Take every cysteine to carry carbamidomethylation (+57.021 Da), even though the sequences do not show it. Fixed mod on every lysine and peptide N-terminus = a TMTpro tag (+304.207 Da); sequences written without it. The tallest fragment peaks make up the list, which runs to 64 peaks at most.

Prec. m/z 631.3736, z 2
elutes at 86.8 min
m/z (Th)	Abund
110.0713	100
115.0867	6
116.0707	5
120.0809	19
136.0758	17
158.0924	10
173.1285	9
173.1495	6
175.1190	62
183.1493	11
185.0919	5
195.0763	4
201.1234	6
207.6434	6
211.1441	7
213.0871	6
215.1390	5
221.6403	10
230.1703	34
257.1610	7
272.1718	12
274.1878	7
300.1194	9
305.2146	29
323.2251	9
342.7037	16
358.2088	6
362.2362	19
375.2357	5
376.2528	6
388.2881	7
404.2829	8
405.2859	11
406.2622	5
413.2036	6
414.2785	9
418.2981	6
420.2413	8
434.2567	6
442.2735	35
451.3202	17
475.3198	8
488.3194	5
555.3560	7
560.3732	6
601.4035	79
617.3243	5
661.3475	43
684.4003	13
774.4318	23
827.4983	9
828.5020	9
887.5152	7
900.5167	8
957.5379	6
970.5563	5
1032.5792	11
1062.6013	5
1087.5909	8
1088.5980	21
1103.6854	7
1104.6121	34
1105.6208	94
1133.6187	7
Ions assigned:
y1-NH3	158.0924
y1	175.1190
y2-NH3	257.1610
y2	274.1878
int. PSD	300.1194
cleaved tag	305.2146
y3-NH3	358.2088
b1	362.2362
y3	375.2357
int. PSDL	413.2036
y4	488.3194
y5	601.4035
b4	661.3475
b5	774.4318
b6	887.5152
y8	900.5167
b7-H2O	970.5563
Sequence: GPSDLLTVR - 99%
Modified residues: only the fixed ones
Calculated mass: 1260.7362 Da
Cleavages seen: 6 of 8
Precursor neutral mass: 1260.733 Da
Stretches of unproven order: P2-D4

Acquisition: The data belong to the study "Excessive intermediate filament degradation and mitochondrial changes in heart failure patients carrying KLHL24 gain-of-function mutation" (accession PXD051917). Taxon: Homo sapiens. Protease used: trypsin. Acquisition details: instrument Orbitrap Exploris 480, fragmentation HCD.